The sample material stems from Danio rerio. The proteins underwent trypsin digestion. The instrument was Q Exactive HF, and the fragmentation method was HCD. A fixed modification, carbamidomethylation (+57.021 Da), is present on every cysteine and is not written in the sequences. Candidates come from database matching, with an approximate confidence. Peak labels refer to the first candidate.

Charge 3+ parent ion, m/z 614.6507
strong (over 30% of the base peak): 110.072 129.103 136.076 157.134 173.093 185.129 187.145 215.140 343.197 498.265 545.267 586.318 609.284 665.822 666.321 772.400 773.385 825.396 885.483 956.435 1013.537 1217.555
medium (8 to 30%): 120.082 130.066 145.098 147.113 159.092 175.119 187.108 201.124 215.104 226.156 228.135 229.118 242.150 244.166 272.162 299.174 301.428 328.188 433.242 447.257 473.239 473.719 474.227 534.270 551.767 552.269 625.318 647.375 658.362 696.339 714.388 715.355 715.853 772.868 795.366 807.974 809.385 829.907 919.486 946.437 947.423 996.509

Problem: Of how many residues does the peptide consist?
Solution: 16 amino acid residues.

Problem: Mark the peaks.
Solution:
* 175.119 = y1
* 809.385 = y6
* 946.437 = y7
* 473.719 = y7²⁺
* 551.767 = y9²⁺
* 1217.555 = y10
* 609.284 = y10²⁺
* 665.822 = y11²⁺
* 715.355 = y12²⁺
* 772.868 = y13²⁺
* 185.129 = b2
* 157.134 = a2
* 328.188 = int(IDV)
* 110.072 = immonium H
* 136.076 = immonium Y
* 666.321 = y11²⁺ M+1
* 715.853 = y12²⁺ M+1

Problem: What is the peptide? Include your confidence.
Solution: {"AIIDVIN(+0.98)GVHYNDIER": "98%"}

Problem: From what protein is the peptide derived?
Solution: Indoleamine 2,3-dioxygenase 1 (ido1, A2Q0R5), residues 182 to 197.